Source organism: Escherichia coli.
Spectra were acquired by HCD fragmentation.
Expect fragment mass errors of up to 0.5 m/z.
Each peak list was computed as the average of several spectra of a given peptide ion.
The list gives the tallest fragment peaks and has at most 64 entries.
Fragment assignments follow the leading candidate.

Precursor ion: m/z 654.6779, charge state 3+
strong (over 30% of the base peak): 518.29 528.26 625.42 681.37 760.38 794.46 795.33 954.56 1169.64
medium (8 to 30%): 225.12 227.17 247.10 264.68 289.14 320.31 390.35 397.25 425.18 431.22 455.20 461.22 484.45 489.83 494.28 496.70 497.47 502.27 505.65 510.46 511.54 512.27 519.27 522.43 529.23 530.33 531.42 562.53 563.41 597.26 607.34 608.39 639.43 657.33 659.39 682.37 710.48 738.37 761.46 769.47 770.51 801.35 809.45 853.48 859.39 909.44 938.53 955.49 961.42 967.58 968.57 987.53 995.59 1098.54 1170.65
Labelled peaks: 264.68 [y5++], 431.22 [y4], 484.45 [b9++], 528.26 [y5], 529.23 [y5 13C], 597.26 [b11++], 625.42 [a6], 769.47 [y7], 770.51 [y7 13C], 853.48 [b8], 967.58 [b9], 968.57 [b9 13C], 995.59 [y9]
Candidate sequences:
#1 TPLGHFTVNPEIQPGAQR: fairly high
PTMs: none
Molecular formula: C87H136N26O26
Theoretical neutral mass: 1961.0119 Da
Explained intensity: 20%
Protein match: High-affinity zinc uptake system protein ZnuA (znuA, P39172)
Position in protein: 220-237
Organism: Escherichia coli
Order not fixed by the main ion series: T1-V8, P10-E11, I12-Q13, G15-R18